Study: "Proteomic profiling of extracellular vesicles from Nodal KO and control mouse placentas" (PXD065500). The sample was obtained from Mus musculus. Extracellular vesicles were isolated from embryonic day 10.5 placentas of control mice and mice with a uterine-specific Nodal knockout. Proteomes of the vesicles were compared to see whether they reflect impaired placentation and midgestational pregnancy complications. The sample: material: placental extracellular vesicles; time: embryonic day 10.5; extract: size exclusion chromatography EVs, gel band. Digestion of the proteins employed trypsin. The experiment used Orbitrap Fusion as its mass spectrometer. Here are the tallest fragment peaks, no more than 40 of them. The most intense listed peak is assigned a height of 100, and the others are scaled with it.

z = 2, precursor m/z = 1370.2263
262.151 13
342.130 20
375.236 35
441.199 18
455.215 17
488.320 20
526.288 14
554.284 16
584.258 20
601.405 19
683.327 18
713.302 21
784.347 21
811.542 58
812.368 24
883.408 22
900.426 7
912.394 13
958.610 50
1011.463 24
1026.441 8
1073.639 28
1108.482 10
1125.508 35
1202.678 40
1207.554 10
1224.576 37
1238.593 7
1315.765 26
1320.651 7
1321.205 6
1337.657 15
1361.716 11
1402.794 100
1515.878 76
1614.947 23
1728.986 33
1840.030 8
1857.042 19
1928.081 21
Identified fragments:
262.15	y2 +SR
375.24	y3 +L
488.32	y4 +I
601.41	y5 +L
811.54	y7 +PI
958.61	y8 +F
1073.64	y9 +D
1202.68	y10 +E
1315.77	y11 +L
1402.79	y12 +S
1515.88	y13 +I
1614.95	y14 +V
1728.99	y15 +N
1857.04	y16 +Q
1928.08	y17 +A
441.20	b4
554.28	b5 +I
683.33	b6 +E
812.37	b7 +E
883.41	b8 +A
1011.46	b9 +Q
1125.51	b10 +N
1224.58	b11 +V
1337.66	b12 +I
1840.03	y16-NH3
1108.48	b10-NH3
1207.55	b11-NH3
526.29	a5
1361.72	parent-NH3^2
342.13	internal PED
455.22	internal PEDI
584.26	internal PEDIE
713.30	internal PEDIEE
Best match: VPEDIEEAQNVISLEDFPILILSR - 99%
Modifications: none | Formula: C123H199N29O41 | Calculated monoisotopic mass: 2738.4378 Da | Precursor error: +0.1 ppm | Share of listed intensity explained: 93% | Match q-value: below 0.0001 | Protein: Prolactin-7A1 (Prl7a1, O54830) | Organism: Mus musculus